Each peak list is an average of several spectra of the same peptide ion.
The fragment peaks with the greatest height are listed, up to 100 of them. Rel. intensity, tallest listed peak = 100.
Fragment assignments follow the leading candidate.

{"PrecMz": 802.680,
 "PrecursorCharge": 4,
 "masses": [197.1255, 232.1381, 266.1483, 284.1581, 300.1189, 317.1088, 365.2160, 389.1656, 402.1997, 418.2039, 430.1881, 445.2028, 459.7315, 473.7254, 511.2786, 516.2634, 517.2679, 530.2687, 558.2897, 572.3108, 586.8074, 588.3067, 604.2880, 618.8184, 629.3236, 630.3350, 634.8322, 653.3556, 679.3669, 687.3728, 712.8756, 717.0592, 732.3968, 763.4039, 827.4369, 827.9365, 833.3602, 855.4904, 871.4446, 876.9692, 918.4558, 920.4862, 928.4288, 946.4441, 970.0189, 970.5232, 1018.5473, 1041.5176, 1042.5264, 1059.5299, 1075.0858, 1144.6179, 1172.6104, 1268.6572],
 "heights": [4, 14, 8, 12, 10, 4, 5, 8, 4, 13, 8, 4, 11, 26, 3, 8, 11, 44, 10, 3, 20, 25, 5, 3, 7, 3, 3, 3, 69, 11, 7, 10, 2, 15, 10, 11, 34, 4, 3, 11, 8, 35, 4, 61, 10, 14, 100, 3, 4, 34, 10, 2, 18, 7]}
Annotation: PV internal = 197.1255 | y2 = 232.1381 | PVS-H2O internal = 266.1483 | PVS internal = 284.1581 | b3-H2O = 300.1189 | SDGG internal = 317.1088 | b4 = 389.1656 | AKSD internal = 402.1997 | y4 = 418.2039 | b10^2+ = 473.7254 | PVSVQ internal = 511.2786 | b11^2+ = 530.2687 | b12^2+ = 586.8074 | y6 = 588.3067 | b6 = 604.2880 | y13^2+ = 634.8322 | y20^3+ = 679.3669 | y7 = 687.3728 | y14^2+ = 712.8756 | y21^3+ = 717.0592 | y15^2+ = 763.4039 | y16^2+ = 827.4369 | y16^2+ isotope = 827.9365 | b9 = 833.3602 | y17^2+ = 876.9692 | a10 = 918.4558 | y18^2+ = 920.4862 | b10-H2O = 928.4288 | b10 = 946.4441 | y19^2+ = 970.0189 | b19^2+ = 970.5232 | y20^2+ = 1018.5473 | b11-H2O = 1041.5176 | b11-H2O isotope = 1042.5264 | b11 = 1059.5299 | y21^2+ = 1075.0858 | a12 = 1144.6179 | b12 = 1172.6104 | y13 = 1268.6572
What it could be: {"TSEAKSDGGILLPVSVQTRPQGGEIVAVGEGR": "very strong"}
Modifications: none
Monoisotopic mass: 3206.6895 Da
Matched intensity: 89%
Cleavages seen: 17 of 31
Order not fixed by the main ion series: T1-A4, K5-S6, D7-G9, P20-I25, A27-V28, G29-E30, G31-R32

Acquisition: Source species: Zea mays. Fragmentation | CID.